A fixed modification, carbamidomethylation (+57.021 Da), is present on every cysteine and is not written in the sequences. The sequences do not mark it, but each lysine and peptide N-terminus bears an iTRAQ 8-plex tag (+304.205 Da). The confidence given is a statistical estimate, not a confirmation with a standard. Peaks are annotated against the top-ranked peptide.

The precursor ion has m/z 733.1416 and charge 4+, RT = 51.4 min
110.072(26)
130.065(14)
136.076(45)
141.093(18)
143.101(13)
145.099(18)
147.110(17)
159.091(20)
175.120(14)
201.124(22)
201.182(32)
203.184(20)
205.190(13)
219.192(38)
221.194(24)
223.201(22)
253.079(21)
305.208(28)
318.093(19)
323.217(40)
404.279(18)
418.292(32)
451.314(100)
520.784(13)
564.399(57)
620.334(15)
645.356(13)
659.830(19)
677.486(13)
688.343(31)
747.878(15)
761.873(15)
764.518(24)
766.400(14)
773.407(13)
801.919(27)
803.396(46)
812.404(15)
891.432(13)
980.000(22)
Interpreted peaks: [(110.072, "imm(H)"), (136.076, "imm(Y)"), (201.124, "IS internal"), (418.292, "b1"), (451.314, "y1"), (520.784, "b6^2"), (564.399, "y2"), (659.830, "b8^2"), (677.486, "y3"), (688.343, "b9^2"), (761.873, "b10^2"), (764.518, "y4"), (803.396, "b11-18^2"), (812.404, "b11^2")]
Leading candidate: IIQHEDYN(+0.98)GFTISNDISLLK
Confidence: 0.45
Other candidates: IIQHEDYN(+0.98)GFTLSNDISLLK - 0.45
Mass alone cannot separate the I and L versions.

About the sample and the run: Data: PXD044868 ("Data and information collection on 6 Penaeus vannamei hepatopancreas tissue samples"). Organism of origin: Penaeus vannamei. The proteins were cleaved with trypsin. Mass spectrometer: Q Exactive HF.